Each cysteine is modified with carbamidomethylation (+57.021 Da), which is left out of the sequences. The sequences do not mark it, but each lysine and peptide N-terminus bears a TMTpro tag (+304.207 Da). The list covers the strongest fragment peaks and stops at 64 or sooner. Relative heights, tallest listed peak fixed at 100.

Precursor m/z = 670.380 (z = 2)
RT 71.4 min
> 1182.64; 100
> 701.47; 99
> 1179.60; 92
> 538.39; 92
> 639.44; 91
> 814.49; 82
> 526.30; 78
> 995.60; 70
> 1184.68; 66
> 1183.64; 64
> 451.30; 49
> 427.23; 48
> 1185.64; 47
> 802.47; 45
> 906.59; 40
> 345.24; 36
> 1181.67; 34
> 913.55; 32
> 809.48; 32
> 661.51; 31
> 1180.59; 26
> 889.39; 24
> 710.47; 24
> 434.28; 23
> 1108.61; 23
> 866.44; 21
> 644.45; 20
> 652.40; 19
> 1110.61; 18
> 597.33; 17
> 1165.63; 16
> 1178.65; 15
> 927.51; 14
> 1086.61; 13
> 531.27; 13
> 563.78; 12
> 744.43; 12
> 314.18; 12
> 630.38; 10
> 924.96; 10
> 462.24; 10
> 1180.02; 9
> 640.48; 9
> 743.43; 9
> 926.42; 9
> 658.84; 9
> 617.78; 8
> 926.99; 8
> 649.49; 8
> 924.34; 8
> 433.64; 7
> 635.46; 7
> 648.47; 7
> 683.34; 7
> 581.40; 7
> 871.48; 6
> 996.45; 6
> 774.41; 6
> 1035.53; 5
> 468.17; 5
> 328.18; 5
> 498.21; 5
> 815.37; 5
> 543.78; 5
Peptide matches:
1. EYLVGELGR, 0.99
Mods: only the fixed ones
Matched intensity: 22%
Cleavages seen: 8 of 8
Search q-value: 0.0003
From protein: site-specific DNA-methyltransferase (adenine-specific) (KY5_6035, A0A291QHY2)
Location: 948-956
Measured neutral mass: 1338.745 Da
Residues whose order the peaks leave open: none
What each peak is:
b6 995.60
y8 906.59
y3 345.24
b4 809.48
parent-H2O^2 661.51
b3 710.47
b1 434.28
b7 1108.61
b5 866.44
b2 597.33
b8 1165.63
y5 531.27
y6 630.38
y7 743.43
b6 M+1 996.45
y3-NH3 328.18

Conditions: Taxonomy: Streptomyces formicae. The sample: material: whole-cell biomass; medium: SFM agar; time: 5 days growth. Protease used: trypsin. Instrument: Orbitrap Eclipse; fragmentation: CID. Fragment m/z values are accurate only to about 0.5.